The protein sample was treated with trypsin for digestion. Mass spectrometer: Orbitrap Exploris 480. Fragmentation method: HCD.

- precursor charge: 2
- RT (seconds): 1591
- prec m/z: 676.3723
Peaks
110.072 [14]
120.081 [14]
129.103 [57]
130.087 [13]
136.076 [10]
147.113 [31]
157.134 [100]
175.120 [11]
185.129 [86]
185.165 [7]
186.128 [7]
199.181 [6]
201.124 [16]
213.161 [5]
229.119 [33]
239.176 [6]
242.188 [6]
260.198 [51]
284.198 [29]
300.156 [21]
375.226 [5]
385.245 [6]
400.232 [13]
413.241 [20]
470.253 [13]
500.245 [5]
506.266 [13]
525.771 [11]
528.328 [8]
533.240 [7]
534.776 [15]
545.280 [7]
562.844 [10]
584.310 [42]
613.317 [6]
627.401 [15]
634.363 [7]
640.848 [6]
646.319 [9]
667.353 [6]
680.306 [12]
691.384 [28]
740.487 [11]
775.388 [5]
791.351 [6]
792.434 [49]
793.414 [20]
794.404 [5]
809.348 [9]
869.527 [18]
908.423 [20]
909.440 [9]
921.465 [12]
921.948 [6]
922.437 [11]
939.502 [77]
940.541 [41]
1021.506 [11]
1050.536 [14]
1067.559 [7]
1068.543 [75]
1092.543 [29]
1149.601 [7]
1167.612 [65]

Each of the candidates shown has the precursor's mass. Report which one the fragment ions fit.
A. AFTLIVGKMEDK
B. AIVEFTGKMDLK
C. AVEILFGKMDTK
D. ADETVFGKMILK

AIVEFTGKMDLK, candidate B. Matched b and y ion counts: 2 for A, 18 for B, 6 for C and 4 for D.

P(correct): 99%
Ion assignments:
- 120.081: Imm-F
- 129.103: y1-H2O
- 130.087: y1-NH3
- 147.113: y1
- 157.134: a2
- 185.129: b2
- 185.165: internal IV-CO
- 213.161: internal IV
- 242.188: y2-H2O
- 260.198: y2
- 284.198: b3
- 375.226: y3
- 385.245: a4
- 413.241: b4
- 470.253: y8++
- 506.266: y4
- 525.771: y9-H2O++
- 534.776: y9++
- 584.310: y10++
- 634.363: y5
- 640.848: y11++
- 691.384: y6
- 792.434: y7
- 939.502: y8
- 1050.536: y9-H2O
- 1068.543: y9
- 1092.543: b10
- 1149.601: y10-H2O
- 1167.612: y10
Apparently also in the isolation window: LDALAEIVKPQR (2+), giving y1 175.120, b2 229.119, b3 300.156, y3 400.232, y4 528.328, b6 613.317, y5 627.401, y7 869.527